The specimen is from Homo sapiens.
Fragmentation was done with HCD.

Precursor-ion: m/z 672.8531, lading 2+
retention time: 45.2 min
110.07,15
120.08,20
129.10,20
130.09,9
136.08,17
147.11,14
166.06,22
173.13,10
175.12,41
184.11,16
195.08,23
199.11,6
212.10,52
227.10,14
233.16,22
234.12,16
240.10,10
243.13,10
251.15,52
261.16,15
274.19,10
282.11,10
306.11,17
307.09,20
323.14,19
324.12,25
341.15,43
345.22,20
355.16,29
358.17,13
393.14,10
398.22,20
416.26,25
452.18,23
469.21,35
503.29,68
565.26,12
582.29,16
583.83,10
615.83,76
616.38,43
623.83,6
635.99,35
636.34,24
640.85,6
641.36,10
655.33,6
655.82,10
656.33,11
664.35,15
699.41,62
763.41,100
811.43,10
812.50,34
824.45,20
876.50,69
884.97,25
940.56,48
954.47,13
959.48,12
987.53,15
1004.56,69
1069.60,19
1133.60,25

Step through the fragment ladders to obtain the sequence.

The neutral mass is 1343.692 Da for the 2+ precursor at m/z 672.8531.

y series | from C-terminus | start H2O + H+ (19.018):
y1 175.12: +156.10 = R
y2 274.19: +99.07 = V
y3 345.22: +71.03 = A
y4 416.26: +71.04 = A
y5 503.29: +87.03 = S
y6 616.38: +113.09 = L/I
y7 763.41: +147.03 = M(+15.99)
y8 876.50: +113.09 = L/I
y9 1004.56: +128.06 = Q
y10 1133.60: +129.04 = E
Gap from the last y ion to MH+: 211.10 = a gap that could be N + P

b ions read from the N-terminal end; the starting point is a proton (1.007):
b2 212.10: +211.09 = a gap that could be N + P
b3 341.15: +129.05 = E
b4 469.21: +128.06 = Q
b5 582.29: +113.08 = L/I

These steps get as far as [211.09 Da]EQLM(ox)LSAAVR, leaving the gaps open. Mass does not tell L from I, so L stands for either.

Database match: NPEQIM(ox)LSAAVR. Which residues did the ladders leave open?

211.09: NP, 211.096 by calculation
The peptide's calculated mass is 1343.687 Da.

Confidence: confident
Peaks accounted for:
ion	m/z
y(1)	175.12
a(2)	184.11
b(2)-NH3	195.08
internal-PE-CO	199.11
b(2)	212.10
internal-PE	227.10
y(2)	274.19
b(3)-H2O	323.14
b(3)-NH3	324.12
b(3)	341.15
y(3)	345.22
internal-PEQ	355.16
y(4)	416.26
b(4)-NH3	452.18
b(4)	469.21
y(5)	503.29
b(5)-NH3	565.26
b(5)	582.29
y(11)-CH4SO++	583.83
y(11)++	615.83
y(6)	616.38
prec-CH4SO++	640.85
y(7)-CH4SO	699.41
y(7)	763.41
y(8)-CH4SO	812.50
y(8)	876.50
y(9)-CH4SO	940.56
y(9)-NH3	987.53
y(9)	1004.56
y(10)-CH4SO	1069.60
y(10)	1133.60